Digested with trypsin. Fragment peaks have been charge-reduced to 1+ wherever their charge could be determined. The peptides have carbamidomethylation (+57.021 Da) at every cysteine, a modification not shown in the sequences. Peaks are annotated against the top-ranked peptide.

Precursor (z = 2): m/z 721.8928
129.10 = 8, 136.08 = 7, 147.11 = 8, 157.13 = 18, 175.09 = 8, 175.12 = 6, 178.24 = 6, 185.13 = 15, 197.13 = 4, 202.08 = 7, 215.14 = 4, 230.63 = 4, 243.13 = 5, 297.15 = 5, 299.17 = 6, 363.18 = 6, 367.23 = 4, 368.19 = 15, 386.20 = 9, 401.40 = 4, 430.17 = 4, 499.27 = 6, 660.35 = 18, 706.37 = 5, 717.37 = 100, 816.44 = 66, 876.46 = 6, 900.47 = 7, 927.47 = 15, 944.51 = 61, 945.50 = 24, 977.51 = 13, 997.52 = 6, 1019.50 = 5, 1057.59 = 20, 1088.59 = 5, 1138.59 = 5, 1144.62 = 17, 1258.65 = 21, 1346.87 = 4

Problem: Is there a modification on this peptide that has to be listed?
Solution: Negative.

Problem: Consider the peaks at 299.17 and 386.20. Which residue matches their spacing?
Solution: Subtraction gives 87.03, which matches the residue mass of serine (S) (87.03).

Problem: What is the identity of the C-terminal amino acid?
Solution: Arginine (R).

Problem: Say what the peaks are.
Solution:
y1 +R 175.12
y3 +GM 363.18
y6 +PSL 660.35
y7 +G 717.37
y8 +V 816.44
y9 +Q 944.51
y10 +L 1057.59
y11 +S 1144.62
y12 +N 1258.65
b2 +AI 185.13
b3 +N 299.17
b4 +S 386.20
y9-NH3 927.47
b4-H2O 368.19
a2 157.13
NS internal 202.08

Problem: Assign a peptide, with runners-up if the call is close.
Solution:
1. AINSLQVGPSLGMR (confident)